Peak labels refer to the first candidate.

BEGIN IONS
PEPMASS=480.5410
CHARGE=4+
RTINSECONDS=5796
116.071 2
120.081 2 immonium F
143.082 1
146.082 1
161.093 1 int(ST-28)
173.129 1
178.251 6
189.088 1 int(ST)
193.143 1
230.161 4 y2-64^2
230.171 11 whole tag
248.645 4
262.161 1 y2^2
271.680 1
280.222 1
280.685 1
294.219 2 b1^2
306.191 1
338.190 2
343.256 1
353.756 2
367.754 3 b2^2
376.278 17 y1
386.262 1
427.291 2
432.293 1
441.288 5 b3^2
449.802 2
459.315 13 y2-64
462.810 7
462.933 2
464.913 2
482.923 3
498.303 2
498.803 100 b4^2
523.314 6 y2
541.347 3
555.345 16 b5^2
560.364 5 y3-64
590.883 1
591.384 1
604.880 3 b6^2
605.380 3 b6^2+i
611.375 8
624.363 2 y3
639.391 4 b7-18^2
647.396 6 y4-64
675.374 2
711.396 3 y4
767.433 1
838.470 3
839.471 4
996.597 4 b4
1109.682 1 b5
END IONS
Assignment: [+229.1629]-K[+229.1629]FFDLVSTM[+15.9949]K[+229.1629]
Chance of being right: 99%
Chemical formula: C81[13C]12H150N15[15N]3O22S
Calculated mass: 1918.1206 Da
Mass error: +7.4 ppm
Bond coverage: 9 of 9
Protein's organism: Desulfitobacterium hafniense
Neutral mass: 1918.135 Da
Residues the ladder does not order: none

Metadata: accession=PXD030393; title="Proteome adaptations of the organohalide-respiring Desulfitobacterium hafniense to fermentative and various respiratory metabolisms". Sample: Desulfitobacterium hafniense DCB-2. Experimental condition: strain: DCB-2; material: cells; extract: OFF-Gel peptide fraction; fraction: 11. Proteolysis was carried out with trypsin. How were the spectra acquired? On Orbitrap Fusion Lumos, using HCD.